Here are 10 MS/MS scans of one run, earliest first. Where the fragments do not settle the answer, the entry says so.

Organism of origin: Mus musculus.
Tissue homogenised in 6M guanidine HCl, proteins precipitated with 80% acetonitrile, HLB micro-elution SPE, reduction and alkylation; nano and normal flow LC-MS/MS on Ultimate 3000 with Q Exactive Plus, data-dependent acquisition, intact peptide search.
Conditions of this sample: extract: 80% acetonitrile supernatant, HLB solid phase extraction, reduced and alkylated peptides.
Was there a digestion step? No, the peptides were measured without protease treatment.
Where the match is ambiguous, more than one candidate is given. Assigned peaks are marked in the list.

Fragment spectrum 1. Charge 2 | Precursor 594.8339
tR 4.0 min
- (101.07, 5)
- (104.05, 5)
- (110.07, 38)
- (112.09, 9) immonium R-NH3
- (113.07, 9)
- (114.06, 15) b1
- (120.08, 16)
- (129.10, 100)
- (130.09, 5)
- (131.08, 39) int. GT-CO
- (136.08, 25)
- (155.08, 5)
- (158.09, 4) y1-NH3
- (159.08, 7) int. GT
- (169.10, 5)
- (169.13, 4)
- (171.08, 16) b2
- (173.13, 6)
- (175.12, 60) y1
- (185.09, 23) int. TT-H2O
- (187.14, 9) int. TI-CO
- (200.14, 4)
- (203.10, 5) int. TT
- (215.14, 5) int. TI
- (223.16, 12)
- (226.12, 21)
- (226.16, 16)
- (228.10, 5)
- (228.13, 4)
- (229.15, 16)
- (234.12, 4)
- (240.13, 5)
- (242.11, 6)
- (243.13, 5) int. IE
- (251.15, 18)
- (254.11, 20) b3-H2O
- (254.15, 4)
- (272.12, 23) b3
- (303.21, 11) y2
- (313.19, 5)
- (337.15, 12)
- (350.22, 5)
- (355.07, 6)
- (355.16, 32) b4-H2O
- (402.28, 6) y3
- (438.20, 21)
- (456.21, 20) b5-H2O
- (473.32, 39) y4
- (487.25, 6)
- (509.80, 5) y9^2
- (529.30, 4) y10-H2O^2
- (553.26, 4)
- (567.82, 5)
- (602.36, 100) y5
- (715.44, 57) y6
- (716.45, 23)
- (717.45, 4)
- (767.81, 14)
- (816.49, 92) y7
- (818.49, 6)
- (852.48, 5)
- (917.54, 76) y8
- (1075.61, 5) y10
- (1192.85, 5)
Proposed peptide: (ac)-AGTTTIEAVKR [0.99]
Molecular formula: C50H89N15O18
Share of listed intensity explained: 60%
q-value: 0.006
Organism: Mus musculus

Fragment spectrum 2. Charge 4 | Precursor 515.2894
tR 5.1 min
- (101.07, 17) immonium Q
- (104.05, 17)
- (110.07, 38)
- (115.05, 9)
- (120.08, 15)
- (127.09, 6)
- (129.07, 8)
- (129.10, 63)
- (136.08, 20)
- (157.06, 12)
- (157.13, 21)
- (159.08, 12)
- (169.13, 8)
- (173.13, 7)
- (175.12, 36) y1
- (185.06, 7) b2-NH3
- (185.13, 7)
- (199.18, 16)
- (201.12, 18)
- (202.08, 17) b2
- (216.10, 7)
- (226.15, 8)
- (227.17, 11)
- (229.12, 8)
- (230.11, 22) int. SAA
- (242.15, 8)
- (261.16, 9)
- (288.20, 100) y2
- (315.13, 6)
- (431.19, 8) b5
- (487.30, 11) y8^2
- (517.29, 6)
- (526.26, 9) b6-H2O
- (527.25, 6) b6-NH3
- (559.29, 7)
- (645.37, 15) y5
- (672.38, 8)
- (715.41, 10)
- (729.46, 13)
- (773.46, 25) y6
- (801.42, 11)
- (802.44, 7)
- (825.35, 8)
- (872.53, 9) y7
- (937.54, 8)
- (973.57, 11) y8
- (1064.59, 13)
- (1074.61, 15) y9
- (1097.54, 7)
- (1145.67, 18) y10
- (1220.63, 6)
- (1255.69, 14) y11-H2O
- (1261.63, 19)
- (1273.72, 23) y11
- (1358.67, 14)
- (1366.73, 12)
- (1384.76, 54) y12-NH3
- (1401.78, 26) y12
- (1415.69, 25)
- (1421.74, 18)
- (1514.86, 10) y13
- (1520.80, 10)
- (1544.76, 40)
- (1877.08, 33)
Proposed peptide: SNSAALIQQATTVKNKDIR [0.99]
Molecular formula: C86H152N28O30
Share of listed intensity explained: 43%
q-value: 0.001

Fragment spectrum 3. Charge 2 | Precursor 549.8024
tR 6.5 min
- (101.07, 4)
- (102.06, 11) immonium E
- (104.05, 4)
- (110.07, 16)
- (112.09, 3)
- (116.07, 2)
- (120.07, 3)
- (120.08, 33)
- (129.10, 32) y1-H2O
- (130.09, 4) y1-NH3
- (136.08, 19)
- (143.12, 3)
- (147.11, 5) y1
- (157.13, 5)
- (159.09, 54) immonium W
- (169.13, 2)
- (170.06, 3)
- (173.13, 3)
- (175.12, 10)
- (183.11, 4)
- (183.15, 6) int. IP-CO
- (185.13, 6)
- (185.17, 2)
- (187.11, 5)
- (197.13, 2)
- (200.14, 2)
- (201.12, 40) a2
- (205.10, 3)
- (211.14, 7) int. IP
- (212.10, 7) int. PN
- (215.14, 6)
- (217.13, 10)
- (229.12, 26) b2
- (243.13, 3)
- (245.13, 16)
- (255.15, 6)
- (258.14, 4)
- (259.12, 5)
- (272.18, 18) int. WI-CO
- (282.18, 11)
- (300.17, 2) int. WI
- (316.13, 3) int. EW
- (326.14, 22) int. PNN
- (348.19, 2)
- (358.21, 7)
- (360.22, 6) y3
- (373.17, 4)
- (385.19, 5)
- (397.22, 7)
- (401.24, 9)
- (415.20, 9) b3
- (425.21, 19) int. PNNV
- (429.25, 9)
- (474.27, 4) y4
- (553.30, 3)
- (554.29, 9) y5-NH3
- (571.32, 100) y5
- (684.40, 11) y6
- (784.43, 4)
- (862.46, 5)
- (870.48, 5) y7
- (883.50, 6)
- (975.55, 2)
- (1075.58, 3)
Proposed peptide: VEWIPNNVK [0.95]
Molecular formula: C51H79N13O14
Share of listed intensity explained: 61%
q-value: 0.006

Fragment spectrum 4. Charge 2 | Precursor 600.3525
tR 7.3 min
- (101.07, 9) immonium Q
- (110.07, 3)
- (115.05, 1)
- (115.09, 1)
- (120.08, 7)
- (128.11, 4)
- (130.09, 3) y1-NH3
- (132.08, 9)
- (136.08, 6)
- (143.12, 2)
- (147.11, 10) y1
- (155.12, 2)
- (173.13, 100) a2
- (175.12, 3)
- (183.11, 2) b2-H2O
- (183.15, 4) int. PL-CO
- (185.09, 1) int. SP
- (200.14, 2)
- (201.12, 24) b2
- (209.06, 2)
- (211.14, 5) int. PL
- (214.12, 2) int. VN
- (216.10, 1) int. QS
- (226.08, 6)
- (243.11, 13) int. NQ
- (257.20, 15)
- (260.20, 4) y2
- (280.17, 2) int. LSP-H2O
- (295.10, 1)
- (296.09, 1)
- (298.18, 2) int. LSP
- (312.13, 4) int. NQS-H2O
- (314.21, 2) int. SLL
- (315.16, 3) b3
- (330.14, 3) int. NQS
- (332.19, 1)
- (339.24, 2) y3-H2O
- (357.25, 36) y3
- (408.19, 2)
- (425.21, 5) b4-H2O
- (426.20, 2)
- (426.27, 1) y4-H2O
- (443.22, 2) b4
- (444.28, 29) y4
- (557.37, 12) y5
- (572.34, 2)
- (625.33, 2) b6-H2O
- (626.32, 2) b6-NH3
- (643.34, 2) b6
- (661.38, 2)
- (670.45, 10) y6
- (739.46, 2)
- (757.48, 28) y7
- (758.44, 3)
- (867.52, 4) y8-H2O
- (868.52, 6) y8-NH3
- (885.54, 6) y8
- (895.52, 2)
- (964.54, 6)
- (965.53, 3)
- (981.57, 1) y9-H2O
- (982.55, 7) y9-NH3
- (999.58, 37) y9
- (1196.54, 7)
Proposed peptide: TVNQSLLSPLK [0.99]
Molecular formula: C53H94N14O17
Share of listed intensity explained: 80%
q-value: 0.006
Organism: Mus musculus

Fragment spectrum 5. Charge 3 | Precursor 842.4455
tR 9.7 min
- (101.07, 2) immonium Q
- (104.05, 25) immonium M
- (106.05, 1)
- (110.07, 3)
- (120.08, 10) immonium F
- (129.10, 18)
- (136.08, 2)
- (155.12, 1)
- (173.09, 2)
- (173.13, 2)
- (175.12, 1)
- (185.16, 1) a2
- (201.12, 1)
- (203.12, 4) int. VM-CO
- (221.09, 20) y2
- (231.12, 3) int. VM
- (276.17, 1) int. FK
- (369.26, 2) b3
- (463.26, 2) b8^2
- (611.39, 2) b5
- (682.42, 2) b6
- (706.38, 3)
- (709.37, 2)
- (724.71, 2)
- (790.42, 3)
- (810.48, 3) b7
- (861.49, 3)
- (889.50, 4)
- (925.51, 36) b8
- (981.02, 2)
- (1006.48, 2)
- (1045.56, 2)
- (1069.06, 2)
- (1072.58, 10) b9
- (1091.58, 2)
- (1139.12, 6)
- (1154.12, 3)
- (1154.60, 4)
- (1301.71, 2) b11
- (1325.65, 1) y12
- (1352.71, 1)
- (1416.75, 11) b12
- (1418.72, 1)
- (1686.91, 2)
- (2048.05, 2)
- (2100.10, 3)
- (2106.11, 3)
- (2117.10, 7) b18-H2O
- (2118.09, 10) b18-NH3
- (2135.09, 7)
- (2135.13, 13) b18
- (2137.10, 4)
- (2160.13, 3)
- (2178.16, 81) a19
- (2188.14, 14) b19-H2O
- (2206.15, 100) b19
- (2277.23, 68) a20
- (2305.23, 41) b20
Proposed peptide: LVREIAQDFKTDLRFQSSAVMA [0.99]
Molecular formula: C111H181N31O34S
Share of listed intensity explained: 83%
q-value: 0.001

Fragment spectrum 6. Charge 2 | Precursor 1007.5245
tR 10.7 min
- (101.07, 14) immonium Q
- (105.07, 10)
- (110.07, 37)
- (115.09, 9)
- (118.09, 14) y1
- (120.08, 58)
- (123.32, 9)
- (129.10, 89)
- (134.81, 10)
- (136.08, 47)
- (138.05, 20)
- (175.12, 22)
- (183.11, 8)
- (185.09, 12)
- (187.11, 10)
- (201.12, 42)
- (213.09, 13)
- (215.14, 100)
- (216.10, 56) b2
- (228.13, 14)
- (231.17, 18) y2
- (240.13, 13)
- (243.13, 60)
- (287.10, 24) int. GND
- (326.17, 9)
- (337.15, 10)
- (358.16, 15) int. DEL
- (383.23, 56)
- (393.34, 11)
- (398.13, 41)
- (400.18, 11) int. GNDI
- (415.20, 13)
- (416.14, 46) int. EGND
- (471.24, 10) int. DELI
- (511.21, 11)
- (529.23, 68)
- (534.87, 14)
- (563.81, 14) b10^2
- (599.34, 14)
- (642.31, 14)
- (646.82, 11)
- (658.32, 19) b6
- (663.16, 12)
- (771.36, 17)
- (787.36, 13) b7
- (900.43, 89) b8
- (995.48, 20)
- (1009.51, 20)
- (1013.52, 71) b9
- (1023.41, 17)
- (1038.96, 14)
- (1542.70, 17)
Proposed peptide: SQAQKDELILEGNDIELV [0.98]
Molecular formula: C86H144N22O33
Share of listed intensity explained: 30%
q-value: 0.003

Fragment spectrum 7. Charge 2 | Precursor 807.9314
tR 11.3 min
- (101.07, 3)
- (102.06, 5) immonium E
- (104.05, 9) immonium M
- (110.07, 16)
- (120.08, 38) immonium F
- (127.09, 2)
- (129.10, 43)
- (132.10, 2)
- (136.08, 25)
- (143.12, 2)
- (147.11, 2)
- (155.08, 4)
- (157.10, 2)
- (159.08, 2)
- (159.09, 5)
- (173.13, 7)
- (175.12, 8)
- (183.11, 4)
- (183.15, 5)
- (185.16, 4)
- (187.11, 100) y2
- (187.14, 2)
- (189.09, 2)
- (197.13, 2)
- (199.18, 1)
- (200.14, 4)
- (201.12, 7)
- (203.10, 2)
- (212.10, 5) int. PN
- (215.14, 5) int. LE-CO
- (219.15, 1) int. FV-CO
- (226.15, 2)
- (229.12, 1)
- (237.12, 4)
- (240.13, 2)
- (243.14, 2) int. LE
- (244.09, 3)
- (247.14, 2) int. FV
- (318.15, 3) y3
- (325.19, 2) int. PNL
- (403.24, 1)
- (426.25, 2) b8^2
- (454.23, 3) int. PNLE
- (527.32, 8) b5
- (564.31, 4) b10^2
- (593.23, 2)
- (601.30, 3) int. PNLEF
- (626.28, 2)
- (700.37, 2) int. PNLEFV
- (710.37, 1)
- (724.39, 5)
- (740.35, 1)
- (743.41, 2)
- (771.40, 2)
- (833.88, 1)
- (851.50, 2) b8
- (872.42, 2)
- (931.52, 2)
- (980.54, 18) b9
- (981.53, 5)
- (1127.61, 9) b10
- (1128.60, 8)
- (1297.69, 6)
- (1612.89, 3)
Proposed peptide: KLIGDPNLEFVAMPA [0.90]
Molecular formula: C74H119N17O21S
Share of listed intensity explained: 52%
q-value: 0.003

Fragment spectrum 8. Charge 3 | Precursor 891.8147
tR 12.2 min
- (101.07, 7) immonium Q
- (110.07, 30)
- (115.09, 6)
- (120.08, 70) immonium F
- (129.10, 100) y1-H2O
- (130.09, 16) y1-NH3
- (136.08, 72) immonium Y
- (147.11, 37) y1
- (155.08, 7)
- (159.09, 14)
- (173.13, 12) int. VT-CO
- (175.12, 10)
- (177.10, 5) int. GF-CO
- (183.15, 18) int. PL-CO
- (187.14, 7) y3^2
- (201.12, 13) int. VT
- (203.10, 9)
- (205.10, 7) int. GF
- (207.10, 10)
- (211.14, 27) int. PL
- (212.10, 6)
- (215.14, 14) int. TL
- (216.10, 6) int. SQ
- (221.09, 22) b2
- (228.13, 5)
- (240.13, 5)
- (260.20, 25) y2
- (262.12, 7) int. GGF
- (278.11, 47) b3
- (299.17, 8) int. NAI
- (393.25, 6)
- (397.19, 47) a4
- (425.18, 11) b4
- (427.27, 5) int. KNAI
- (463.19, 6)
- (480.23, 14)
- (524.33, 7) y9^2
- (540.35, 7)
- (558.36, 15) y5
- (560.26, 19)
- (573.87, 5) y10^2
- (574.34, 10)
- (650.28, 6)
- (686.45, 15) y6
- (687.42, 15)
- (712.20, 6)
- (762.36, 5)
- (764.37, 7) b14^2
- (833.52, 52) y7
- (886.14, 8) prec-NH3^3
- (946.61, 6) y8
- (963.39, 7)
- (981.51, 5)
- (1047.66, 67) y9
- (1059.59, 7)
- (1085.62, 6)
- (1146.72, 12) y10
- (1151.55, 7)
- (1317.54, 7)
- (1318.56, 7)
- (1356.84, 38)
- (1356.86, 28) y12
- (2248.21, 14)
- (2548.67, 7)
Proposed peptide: YGGFMTSEKSQTPLVTLFKNAIIK [0.99]
Molecular formula: C123H197N29O35S
Share of listed intensity explained: 73%
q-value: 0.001
Organism: Mus musculus

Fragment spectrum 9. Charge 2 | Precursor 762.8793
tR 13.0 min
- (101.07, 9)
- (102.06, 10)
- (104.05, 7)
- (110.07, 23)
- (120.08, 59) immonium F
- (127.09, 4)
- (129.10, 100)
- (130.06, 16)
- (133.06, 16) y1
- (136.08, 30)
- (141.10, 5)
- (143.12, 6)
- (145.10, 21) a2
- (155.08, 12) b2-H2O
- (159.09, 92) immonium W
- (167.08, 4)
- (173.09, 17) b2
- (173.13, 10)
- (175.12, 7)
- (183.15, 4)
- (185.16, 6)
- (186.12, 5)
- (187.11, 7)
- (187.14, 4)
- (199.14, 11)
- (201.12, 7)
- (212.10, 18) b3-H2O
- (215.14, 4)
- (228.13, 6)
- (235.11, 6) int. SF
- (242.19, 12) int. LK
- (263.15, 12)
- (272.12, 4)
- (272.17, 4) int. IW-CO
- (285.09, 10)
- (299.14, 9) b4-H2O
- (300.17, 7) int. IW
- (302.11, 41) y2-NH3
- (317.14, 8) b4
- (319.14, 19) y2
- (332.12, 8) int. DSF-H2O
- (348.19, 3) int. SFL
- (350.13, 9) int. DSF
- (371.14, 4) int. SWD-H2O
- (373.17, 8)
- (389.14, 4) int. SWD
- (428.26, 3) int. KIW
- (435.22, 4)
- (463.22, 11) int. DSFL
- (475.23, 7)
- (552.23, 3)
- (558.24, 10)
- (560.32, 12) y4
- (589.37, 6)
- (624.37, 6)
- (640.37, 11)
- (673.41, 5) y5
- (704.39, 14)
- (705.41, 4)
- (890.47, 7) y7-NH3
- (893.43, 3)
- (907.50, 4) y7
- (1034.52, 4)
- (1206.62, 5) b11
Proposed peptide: ATGSWDSFLKIWN [0.95]
Molecular formula: C72H101N17O20
Share of listed intensity explained: 51%
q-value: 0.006

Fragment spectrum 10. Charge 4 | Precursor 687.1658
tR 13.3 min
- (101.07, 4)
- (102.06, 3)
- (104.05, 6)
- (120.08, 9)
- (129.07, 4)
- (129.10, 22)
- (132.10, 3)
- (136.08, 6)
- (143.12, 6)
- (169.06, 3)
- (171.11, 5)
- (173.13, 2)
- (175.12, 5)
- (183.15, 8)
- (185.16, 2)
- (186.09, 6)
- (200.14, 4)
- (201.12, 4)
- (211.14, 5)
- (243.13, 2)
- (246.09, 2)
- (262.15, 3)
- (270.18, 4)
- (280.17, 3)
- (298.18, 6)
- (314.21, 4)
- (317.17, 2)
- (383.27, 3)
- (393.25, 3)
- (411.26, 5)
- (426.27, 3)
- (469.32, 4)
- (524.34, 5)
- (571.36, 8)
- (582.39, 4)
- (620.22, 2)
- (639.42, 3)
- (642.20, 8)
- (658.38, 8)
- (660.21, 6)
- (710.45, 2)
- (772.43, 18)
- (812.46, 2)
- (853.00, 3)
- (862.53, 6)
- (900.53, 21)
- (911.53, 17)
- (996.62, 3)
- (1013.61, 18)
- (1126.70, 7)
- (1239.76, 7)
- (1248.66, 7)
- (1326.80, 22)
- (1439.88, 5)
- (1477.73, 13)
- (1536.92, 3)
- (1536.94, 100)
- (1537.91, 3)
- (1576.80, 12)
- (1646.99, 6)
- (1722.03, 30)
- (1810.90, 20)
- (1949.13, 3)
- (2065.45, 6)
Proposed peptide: no peptide assigned